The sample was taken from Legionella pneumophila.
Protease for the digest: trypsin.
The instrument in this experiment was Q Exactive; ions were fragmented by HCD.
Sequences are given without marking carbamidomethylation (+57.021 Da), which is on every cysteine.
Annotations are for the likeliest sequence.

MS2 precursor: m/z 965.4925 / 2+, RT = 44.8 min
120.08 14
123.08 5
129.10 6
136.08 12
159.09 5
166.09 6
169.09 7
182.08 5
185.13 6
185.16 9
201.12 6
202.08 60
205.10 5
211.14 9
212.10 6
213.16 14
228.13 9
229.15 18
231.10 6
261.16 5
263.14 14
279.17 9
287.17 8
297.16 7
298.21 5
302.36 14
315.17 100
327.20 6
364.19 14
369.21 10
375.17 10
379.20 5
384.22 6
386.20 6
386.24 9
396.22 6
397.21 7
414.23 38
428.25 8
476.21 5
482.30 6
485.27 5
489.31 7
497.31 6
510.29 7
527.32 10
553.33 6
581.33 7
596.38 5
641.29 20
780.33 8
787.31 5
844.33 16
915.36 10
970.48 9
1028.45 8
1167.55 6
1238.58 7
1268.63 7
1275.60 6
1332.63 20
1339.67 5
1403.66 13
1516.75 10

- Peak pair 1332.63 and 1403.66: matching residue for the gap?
  Gap 71.03: alanine (A), residue mass 71.04.

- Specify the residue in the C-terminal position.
  Phenylalanine (F)

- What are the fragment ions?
  - y1, 166.09
- y2, 279.17
- y4, 489.31
- y12, 1275.60
- y13, 1332.63
- y14, 1403.66
- y15, 1516.75
- b2, 202.08
- b3, 315.17
- b4, 414.23
- b5, 527.32
- y2-H2O, 261.16
- y13-CH4SO, 1268.63
- y14-CH4SO, 1339.67
- b3-H2O, 297.16
- b4-H2O, 396.22
- b4-NH3, 397.21
- b5-NH3, 510.29
- b6-NH3, 581.33
- a3, 287.17
- a4, 386.24
- LA internal, 185.13
- LV-CO internal, 185.16
- PL internal, 211.14
- LV internal, 213.16
- NL internal, 228.13
- NLV internal, 327.20
- immonium F, 120.08

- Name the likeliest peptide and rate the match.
  SNLVLAGGTDAM[+15.9949]SHAPLLF - near certain, 98%

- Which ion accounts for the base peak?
  The peak at m/z 315.17 is b3: the first 3 residues (SNL), charge 1+.

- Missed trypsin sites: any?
  None present.

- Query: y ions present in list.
  y1, y2, y4, y12, y13, y14 and y15.

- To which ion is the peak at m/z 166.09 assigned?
  m/z 166.09 represents y1, namely the last residue (F), charge 1+.